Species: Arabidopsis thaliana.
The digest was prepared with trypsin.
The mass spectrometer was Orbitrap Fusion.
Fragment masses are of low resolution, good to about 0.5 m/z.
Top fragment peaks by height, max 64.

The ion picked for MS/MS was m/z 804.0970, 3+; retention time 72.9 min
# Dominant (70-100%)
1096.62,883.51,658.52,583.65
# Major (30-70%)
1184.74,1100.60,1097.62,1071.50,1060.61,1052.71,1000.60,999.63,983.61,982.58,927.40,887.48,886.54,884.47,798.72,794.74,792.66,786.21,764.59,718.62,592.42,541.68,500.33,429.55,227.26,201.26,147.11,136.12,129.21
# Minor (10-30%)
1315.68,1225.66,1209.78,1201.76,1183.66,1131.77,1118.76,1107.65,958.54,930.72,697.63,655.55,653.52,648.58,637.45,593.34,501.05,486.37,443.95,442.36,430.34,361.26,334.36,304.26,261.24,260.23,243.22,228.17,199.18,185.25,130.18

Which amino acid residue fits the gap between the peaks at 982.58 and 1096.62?
The peaks are 114.04 apart, matching asparagine (N) with residue mass 114.04.

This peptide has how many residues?
Its length is 20 residues.

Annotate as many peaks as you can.
147.11,y1 +K
260.23,y2 +L
361.26,y3 +T
883.51,y7
442.36,y7^2+
982.58,y8 +V
1096.62,y9 +N
1209.78,y10 +L
886.54,b7
443.95,b7^2+
999.63,b8 +I
500.33,b8^2+
1100.60,b9 +T
1201.76,b10 +T
764.59,b13^2+ +LNV
129.21,y1-18
243.22,y2-17
697.63,y12-18^2+
1183.66,b10-18
592.42,b10-18^2+
136.12,imm Y
884.47,y7 isotope
887.48,b7 isotope
1000.60,b8 isotope
1097.62,y9 isotope

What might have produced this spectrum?
  LQLRDPYITTLNVC(cam)QAYTLK (98%)

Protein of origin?
Phosphoenolpyruvate carboxylase 2 (PPC2, Q5GM68), residues 884 to 903; it is shared, with other genes numbering 2.

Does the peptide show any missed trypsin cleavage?
Missed sites: 1, after R4.

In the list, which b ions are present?
b7, b8, b9, b10 and b13.